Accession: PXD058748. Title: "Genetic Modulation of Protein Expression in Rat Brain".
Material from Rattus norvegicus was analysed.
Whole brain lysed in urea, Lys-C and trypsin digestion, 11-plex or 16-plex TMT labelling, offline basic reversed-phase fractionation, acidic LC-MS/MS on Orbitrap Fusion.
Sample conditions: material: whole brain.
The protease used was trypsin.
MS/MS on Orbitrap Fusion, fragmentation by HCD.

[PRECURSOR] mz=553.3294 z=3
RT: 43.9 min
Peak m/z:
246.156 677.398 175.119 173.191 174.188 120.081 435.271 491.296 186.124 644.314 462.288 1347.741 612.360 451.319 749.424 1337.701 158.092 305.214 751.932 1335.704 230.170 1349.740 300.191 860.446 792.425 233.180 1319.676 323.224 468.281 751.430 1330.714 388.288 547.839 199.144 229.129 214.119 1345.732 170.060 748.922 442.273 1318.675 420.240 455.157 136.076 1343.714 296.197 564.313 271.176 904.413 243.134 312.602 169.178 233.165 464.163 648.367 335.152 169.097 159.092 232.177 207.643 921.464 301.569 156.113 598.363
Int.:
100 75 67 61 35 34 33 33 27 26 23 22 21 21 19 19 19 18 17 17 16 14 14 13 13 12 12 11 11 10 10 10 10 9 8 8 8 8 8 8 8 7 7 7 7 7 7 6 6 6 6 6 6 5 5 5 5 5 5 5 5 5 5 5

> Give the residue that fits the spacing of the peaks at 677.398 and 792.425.
Gap 115.027: aspartate (D), residue mass 115.027.

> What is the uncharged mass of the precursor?
A neutral mass of 1656.966 Da follows from (m/z − 1.00728) × 3.

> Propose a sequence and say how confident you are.
1. [TMTpro]-K[TMTpro]EDIEFIR: almost certain

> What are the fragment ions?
{"imm. F": 120.081, "y1-17": 158.092, "y1": 175.119, "y2-17": 271.176, "tag ion": 305.214, "y3": 435.271, "b3(2+)": 491.296, "b4(2+)": 547.839, "y4": 564.313, "b5(2+)": 612.360, "y5": 677.398, "y6": 792.425, "y7": 921.464}

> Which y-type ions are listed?
y1, y3, y4, y5, y6 and y7.